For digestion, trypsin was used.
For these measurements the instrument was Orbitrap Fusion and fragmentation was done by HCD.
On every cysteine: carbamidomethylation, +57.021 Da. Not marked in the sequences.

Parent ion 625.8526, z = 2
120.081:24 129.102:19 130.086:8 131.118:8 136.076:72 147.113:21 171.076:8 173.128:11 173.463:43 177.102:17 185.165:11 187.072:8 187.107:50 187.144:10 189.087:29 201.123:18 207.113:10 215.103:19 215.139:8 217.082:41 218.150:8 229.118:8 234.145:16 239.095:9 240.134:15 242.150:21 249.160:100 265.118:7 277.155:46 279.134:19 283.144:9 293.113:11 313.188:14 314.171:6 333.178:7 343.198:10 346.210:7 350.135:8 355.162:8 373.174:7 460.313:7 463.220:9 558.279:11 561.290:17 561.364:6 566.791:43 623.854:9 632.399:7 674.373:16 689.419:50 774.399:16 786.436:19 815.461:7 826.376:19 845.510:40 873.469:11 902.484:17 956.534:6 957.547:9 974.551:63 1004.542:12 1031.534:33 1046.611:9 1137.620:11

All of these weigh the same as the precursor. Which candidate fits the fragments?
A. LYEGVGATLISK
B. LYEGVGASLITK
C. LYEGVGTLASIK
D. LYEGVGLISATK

Candidate A.

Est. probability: 99%
Assigned peaks:
- y1-H2O, 129.102
- y1-NH3, 130.086
- imm(Y), 136.076
- y1, 147.113
- y2, 234.145
- a2, 249.160
- b2, 277.155
- GATL internal, 343.198
- YEG internal, 350.135
- y4, 460.313
- b4, 463.220
- y5, 561.364
- y6, 632.399
- y7, 689.419
- y9, 845.510
- y10-H2O, 956.534
- y10, 974.551
- y11, 1137.620
Probably co-isolated: SEEDLIDLDAK (2+), giving b2 217.082, y2 218.150, y3 333.178, y5 561.290, y6 674.373, y8 902.484